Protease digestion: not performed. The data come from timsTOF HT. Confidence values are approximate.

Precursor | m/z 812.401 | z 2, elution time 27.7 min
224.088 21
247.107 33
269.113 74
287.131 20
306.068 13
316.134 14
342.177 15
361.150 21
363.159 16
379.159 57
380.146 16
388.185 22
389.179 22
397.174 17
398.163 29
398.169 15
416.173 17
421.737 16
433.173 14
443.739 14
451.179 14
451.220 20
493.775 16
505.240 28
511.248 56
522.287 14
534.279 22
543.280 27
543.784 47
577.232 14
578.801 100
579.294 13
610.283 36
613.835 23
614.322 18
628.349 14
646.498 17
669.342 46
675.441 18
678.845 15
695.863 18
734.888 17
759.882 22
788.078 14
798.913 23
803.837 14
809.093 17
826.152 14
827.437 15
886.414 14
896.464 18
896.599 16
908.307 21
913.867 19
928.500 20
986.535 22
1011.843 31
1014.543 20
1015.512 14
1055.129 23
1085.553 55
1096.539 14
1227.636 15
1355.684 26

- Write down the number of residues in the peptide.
  Number of residues: 15.

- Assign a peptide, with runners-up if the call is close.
  [+42.0106]-SGQTLTDRIAAAQYS
Assignment confidence: very strong, 99%
Also possible: -

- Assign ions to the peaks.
  * 269.113 = y2
* 287.131 = a3
* 342.177 = AAAQ internal
* 379.159 = y3-18
* 380.146 = y3-17
* 388.185 = a4
* 397.174 = y3
* 398.169 = b4-18
* 416.173 = b4
* 451.179 = y4-17
* 451.220 = b8(2+)
* 511.248 = b5-18
* 534.279 = b10-18(2+)
* 543.280 = b10(2+)
* 578.801 = b11(2+)
* 610.283 = y6
* 614.322 = b12(2+)
* 669.342 = b13-18(2+)
* 759.882 = b14(2+)
* 1085.553 = b10
* 1227.636 = b12
* 1355.684 = b13

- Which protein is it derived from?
  Clathrin coat assembly protein AP180 (Snap91, Q61548), residues 2 to 16.